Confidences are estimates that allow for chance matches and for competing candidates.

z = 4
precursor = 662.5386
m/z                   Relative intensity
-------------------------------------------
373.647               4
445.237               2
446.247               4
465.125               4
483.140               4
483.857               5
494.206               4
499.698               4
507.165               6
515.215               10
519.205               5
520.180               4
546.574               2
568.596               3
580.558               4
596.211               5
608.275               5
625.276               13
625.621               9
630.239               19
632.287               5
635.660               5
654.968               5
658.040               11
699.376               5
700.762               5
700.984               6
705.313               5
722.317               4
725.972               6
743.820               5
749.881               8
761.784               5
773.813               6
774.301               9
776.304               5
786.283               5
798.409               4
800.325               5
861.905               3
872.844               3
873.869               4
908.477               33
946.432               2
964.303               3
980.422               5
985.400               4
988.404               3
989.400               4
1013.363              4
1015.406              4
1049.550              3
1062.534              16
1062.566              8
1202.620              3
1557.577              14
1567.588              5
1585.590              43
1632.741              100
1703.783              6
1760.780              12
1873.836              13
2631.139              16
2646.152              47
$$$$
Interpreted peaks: none
Peptide call: no confident match
Precursor neutral mass: 2646.125 Da

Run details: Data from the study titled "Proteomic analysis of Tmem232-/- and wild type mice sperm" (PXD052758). Sample organism: Mus musculus. The sample: material: sperm from caudal epididymis; time: 8 weeks old; multiplexed genotypes: Tmem232 knockout and wild type. Protein cleavage by trypsin. These spectra were measured on timsTOF Pro. The peak lists were processed by MaxQuant, which moves fragments of known charge to their 1+ m/z.